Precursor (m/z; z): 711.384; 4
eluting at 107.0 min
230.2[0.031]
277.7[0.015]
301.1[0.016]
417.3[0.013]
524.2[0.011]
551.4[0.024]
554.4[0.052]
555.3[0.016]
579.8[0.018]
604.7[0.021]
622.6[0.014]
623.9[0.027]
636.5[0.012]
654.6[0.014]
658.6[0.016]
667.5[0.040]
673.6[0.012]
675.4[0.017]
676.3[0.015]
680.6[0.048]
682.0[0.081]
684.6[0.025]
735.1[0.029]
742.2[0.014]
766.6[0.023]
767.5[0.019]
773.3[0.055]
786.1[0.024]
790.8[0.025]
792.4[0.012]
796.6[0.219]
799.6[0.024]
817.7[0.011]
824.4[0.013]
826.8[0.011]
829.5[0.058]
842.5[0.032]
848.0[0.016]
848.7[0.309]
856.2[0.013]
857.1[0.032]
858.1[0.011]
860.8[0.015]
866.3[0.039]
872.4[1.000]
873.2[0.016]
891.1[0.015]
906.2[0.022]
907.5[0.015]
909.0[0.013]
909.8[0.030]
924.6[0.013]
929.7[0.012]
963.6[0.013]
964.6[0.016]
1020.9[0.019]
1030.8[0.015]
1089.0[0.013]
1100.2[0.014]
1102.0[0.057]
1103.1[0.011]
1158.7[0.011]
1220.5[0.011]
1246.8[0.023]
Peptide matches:
1) TQAGVAIYLDKLSHVSETYVLHLER (prob. 99%)
Modifications: none | Elemental formula: C128H204N34O39 | Matched intensity: 10% | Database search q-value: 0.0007 | Protein match: Alpha-2-macroglobulin like 1 (A2ML1, A0A8V0ZQ48) | Taxon: Gallus gallus | Neutral mass: 2841.507 Da | Residues the ladder does not order: T1-Q2, A3-G4, V5-D10, K11-V15, S16-Y19, H22-R25
Assignments:
554.4 → y4
667.5 → y5 +L
766.6 → y6 +V
1246.8 → y10
623.9 → y10^2+
906.2 → y15^2+
829.5 → y21^3+
230.2 → b2 +TQ
555.3 → y4 13C

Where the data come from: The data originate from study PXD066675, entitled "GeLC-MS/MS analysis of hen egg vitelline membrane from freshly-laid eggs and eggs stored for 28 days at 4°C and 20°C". The specimen is from Gallus gallus. Recorded for this sample: strain: Lohmann Tradition laying hens; material: egg vitelline membrane; time: 28 days storage; treatment: storage at 4 °C. Enzymatic digestion was performed using trypsin. Instrument: LTQ Orbitrap Velos. The fragment scans are low resolution (about ±0.5 m/z).